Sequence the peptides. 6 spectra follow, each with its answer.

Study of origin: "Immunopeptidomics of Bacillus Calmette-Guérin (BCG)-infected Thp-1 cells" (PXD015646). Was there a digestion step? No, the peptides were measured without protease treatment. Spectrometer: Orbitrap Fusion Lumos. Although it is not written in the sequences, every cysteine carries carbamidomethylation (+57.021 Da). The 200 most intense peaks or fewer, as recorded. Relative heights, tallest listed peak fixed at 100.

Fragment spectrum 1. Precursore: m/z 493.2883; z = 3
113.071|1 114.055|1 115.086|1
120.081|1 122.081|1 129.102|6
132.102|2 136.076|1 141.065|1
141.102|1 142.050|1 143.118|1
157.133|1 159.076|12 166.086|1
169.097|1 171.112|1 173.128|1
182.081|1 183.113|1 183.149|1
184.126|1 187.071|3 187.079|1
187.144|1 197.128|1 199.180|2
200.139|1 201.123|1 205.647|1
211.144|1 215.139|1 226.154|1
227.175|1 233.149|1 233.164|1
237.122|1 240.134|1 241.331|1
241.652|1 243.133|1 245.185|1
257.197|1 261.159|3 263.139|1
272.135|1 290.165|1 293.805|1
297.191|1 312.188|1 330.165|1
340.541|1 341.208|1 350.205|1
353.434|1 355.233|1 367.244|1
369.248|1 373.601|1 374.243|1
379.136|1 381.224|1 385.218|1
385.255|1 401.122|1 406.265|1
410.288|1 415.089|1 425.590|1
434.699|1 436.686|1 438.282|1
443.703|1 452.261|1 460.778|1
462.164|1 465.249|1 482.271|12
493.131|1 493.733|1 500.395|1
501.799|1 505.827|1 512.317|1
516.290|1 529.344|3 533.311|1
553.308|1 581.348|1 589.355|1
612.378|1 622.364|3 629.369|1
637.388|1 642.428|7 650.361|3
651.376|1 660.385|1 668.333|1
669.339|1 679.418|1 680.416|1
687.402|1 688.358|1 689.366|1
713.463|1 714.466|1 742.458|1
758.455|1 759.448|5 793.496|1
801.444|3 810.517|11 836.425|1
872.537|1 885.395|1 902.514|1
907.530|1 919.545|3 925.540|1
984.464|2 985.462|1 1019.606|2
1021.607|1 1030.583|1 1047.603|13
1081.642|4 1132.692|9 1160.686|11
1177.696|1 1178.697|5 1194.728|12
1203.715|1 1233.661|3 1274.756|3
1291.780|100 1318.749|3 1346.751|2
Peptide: DAPLRDPALRQLL
Probability: 99%
Formula: C65H112N20O19
Identified fragments: y1 = 132.10; internal AP-CO = 141.10; a2 = 159.08; internal AP = 169.10; internal PL-CO = 183.15; b2 = 187.07; internal PL = 211.14; y2-H2O = 227.18; y2 = 245.19; internal RD = 272.14; y3-H2O = 355.23; internal PLR = 367.24; internal LRD = 385.22; internal APLR = 438.28; internal PLRD = 482.27; y4-NH3 = 512.32; y4 = 529.34; b5 = 553.31; y10-NH3²⁺ = 589.36; y11-H2O²⁺ = 637.39; y5 = 642.43; internal PLRDPA = 650.36; b6 = 668.33; b6 isotope = 669.34; internal PALRQL = 679.42; internal PALRQL isotope = 680.42; y6 = 713.46; y6 isotope = 714.47; y7-NH3 = 793.50; y7 = 810.52; b8 = 836.43; y8-H2O = 907.53; y8 = 925.54; y9 = 1081.64; y10-NH3 = 1177.70; y10 = 1194.73; b11 = 1233.66; y11-NH3 = 1274.76; y11 = 1291.78; a12 = 1318.75; b12 = 1346.75

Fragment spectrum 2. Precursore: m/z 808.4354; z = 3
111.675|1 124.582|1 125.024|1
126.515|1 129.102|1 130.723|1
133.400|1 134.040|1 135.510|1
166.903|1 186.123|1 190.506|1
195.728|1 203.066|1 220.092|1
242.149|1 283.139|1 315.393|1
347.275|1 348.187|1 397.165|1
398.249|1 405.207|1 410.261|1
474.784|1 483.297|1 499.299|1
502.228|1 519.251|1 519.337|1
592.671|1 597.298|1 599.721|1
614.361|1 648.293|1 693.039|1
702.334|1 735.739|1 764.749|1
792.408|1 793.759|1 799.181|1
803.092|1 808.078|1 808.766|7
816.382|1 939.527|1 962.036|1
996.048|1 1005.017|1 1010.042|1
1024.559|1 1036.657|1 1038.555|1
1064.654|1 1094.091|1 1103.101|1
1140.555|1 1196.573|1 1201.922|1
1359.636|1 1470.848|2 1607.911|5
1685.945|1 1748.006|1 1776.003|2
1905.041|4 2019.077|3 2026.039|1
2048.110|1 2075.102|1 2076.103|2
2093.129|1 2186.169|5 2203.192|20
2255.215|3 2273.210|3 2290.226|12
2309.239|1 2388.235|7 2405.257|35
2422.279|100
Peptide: IQRTPKIQVYSRHPAENGKSN
Probability: 90%
Formula: C104H171N35O32
Identified fragments: y2-NH3 = 203.07; y2 = 220.09; b2 = 242.15; y3 = 348.19; b3 = 398.25; y4 = 405.21; b7-H2O²⁺ = 410.26; b8-NH3²⁺ = 474.78; b8²⁺ = 483.30; b4 = 499.30; y5-NH3 = 502.23; y5 = 519.25; b10²⁺ = 614.36; y6 = 648.29; y8 = 816.38; y18-NH3²⁺ = 1005.02; b17²⁺ = 1010.04; a9 = 1036.66; b18²⁺ = 1038.56; b9 = 1064.65; b19-NH3²⁺ = 1094.09; y11 = 1196.57; y12 = 1359.64; b12 = 1470.85; b13 = 1607.91; a15 = 1748.01; b15 = 1776.00; b16 = 1905.04; b17 = 2019.08; y18 = 2026.04; a18 = 2048.11; b18 = 2076.10; b19-H2O = 2186.17; b20-H2O = 2273.21

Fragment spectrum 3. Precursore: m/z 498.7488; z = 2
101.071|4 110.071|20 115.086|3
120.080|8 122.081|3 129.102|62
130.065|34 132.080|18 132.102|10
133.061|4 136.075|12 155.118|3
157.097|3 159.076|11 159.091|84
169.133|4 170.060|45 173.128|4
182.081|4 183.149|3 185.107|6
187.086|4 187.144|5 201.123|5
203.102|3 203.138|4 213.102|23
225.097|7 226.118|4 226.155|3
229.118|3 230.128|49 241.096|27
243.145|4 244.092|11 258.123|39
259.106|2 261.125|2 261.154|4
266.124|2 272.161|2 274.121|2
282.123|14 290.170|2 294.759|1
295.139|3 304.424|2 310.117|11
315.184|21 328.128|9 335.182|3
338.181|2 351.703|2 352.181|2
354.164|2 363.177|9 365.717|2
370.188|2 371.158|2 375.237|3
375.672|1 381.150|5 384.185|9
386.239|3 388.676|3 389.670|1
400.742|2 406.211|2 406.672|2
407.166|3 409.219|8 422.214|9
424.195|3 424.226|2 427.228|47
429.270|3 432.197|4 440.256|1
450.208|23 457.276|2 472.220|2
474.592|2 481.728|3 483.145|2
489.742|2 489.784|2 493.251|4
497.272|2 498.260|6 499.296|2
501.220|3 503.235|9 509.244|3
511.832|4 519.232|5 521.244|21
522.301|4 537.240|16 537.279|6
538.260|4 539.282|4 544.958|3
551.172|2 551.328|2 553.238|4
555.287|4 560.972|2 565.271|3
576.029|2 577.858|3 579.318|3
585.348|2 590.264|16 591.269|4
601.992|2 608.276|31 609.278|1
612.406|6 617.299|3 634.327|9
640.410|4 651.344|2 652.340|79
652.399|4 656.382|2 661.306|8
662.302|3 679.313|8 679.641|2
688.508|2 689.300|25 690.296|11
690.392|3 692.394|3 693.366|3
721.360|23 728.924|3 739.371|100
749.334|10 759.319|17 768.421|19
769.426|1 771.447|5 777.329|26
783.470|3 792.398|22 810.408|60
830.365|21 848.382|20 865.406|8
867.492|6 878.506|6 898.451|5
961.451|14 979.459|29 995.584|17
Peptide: WASPQHSAL
Probability: 99%
Formula: C45H65N13O13
Identified fragments: Imm-Q = 101.07; Imm-H = 110.07; y1 = 132.10; internal AS = 159.08; Imm-W = 159.09; y2 = 203.14; internal HS = 225.10; internal PQ = 226.12; a2 = 230.13; b2 = 258.12; internal QH = 266.12; y3-H2O = 272.16; y3 = 290.17; b6²⁺ = 354.16; internal PQH = 363.18; y7²⁺ = 370.19; internal ASPQ = 384.19; b7-H2O²⁺ = 388.68; y4-H2O = 409.22; b4-H2O = 424.20; y4 = 427.23; internal SPQH = 450.21; precursor-H2O²⁺ = 489.74; internal PQHSA = 521.24; y5-H2O = 537.28; y5-NH3 = 538.26; b5-NH3 = 553.24; y5 = 555.29; y6-H2O = 634.33; y6 = 652.34; y7-H2O = 721.36; y7 = 739.37; b7-NH3 = 777.33; y8-H2O = 792.40; y8 = 810.41

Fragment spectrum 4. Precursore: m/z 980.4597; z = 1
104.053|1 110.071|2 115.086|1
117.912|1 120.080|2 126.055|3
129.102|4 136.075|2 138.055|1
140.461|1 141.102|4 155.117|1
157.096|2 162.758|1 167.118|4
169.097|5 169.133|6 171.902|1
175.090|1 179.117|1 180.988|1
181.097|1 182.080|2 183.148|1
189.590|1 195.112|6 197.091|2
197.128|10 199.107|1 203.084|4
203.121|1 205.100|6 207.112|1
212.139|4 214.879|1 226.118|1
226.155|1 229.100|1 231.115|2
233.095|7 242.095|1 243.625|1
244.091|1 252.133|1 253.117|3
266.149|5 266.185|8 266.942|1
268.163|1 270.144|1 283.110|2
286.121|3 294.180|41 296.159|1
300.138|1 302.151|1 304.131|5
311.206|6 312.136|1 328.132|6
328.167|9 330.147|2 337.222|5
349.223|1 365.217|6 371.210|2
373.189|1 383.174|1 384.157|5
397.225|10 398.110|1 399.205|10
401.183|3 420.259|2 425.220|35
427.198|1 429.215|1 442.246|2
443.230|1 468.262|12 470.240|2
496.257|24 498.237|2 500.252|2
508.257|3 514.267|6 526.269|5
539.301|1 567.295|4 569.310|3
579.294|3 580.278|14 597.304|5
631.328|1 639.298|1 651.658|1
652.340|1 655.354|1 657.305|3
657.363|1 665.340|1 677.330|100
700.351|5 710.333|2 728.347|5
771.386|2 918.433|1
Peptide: TMAPPVMAY
Probability: 99%
Formula: C44H69N9O12S2
Identified fragments: Imm-M = 104.05; Imm-Y = 136.08; y1 = 182.08; a2 = 205.10; b2 = 233.10; y2 = 253.12; internal APP = 266.15; internal PPV = 294.18; internal MAP = 300.14; internal VMA = 302.15; b3 = 304.13; internal PVM = 328.17; internal APPV = 365.22; a4 = 373.19; b4-H2O = 383.17; y3 = 384.16; internal PVMA = 399.21; b4 = 401.18; internal PPVM = 425.22; a5 = 470.24; internal PPVMA = 496.26; b5 = 498.24; a6 = 569.31; b6-H2O = 579.29; y5 = 580.28; b6 = 597.30; y6 = 677.33; a7 = 700.35; b7-H2O = 710.33; b7 = 728.35

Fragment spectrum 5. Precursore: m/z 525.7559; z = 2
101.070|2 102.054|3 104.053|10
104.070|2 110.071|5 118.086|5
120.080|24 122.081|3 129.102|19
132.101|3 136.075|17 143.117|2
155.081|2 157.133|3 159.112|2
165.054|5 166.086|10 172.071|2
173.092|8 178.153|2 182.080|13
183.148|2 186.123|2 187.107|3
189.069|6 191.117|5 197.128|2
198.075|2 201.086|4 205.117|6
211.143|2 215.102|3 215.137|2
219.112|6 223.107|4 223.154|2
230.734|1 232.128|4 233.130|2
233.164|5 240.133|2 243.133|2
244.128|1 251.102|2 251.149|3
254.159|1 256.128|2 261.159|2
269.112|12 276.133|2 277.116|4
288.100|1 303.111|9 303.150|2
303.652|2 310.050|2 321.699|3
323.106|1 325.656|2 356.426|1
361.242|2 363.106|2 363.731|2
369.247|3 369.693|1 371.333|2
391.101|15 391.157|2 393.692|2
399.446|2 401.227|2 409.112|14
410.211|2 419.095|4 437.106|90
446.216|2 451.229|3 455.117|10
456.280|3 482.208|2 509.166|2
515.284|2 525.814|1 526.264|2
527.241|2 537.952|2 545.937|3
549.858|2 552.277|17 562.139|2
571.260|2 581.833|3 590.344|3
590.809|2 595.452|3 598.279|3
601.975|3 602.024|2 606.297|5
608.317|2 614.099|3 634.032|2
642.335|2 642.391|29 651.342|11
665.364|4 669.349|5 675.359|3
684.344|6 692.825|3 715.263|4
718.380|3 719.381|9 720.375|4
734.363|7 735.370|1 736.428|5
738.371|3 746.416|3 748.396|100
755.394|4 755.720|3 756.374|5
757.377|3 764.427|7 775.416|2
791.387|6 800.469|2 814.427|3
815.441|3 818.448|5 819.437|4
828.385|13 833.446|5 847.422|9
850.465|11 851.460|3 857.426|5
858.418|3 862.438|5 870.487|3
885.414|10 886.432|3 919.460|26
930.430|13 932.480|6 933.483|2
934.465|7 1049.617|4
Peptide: MGNPVTREF
Probability: 99%
Formula: C45H71N13O14S
Identified fragments: Imm-E = 102.05; Imm-M = 104.05; Imm-F = 120.08; y1 = 166.09; b2 = 189.07; y2-H2O = 277.12; b3 = 303.11; b7-H2O²⁺ = 369.69; y3 = 451.23; b5-NH3 = 482.21; y4 = 552.28; y5 = 651.34; b7-H2O = 738.37; y6 = 748.40; b7 = 756.37; b7 isotope = 757.38; a8 = 857.43; y7 = 862.44; b8 = 885.41; y8 = 919.46

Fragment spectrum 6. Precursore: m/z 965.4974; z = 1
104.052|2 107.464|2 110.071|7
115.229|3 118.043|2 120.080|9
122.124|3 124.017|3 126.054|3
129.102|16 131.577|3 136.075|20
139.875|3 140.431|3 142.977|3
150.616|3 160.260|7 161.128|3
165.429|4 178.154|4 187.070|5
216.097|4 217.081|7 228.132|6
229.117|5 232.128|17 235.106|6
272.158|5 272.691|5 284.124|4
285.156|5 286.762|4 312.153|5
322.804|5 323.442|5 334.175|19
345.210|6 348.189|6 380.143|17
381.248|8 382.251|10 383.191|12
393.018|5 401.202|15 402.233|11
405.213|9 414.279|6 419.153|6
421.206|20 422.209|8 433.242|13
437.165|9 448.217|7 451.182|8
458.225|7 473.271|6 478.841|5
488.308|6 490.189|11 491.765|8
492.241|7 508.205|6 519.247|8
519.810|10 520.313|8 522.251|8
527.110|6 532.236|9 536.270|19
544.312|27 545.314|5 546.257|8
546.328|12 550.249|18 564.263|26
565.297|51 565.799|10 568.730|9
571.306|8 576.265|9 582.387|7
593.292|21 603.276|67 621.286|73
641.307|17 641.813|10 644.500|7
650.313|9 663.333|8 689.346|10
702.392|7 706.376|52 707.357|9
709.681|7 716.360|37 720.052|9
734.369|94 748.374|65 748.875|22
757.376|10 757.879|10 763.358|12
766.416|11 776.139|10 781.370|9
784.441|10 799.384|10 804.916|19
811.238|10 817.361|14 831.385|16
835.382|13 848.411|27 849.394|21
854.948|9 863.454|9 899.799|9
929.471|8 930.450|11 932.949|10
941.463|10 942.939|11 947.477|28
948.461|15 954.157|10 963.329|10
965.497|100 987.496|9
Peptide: ALSEYGINV
Probability: 99%
Formula: C43H68N10O15
Identified fragments: Imm-Y = 136.08; y2 = 232.13; b3 = 272.16; internal GIN = 285.16; internal YGI = 334.18; y3 = 345.21; internal SEY = 380.14; b4-H2O = 383.19; b4 = 401.20; y4 = 402.23; internal SEYG = 437.17; internal YGIN = 448.22; a5 = 536.27; b5-H2O = 546.26; b5 = 564.26; y5 = 565.30; a6 = 593.29; b6-H2O = 603.28; b6 = 621.29; a7 = 706.38; b7-H2O = 716.36; b7 = 734.37; y7-H2O = 763.36; y7 = 781.37; b8-NH3 = 831.39; b8 = 848.41; precursor-H2O = 947.48; precursor-NH3 = 948.46